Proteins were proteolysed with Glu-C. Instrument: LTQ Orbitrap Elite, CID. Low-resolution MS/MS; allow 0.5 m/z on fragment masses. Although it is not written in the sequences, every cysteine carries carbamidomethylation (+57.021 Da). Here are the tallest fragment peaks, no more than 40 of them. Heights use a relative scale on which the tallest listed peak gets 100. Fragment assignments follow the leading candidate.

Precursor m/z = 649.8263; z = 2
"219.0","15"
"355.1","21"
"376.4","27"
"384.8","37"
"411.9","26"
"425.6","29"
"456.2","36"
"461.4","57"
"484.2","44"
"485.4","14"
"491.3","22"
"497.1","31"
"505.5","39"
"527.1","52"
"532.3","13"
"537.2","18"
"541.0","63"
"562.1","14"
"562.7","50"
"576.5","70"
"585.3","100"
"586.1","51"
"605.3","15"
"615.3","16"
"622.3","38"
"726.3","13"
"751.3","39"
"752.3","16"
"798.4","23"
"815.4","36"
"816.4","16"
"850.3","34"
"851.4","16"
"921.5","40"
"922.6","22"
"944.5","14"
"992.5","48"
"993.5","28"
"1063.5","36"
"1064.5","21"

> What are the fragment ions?
y2 219.0 | y8 815.4 | y9 944.5 | b3 355.1 | b4 484.2 | b6^2 384.8 | b9^2 505.5 | b10^2 541.0 | b11^2 576.5 | y8-17 798.4 | a4 456.2 | b4 iso1 485.4 | y8 iso1 816.4

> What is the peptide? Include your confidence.
1. (pyro)-QSREQRVAAAAE, probability 99%

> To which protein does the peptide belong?
Large ribosomal subunit protein uL30C (rpl701, O60143), residues 29 to 40.

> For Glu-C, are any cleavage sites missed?
The count is 1, after E4.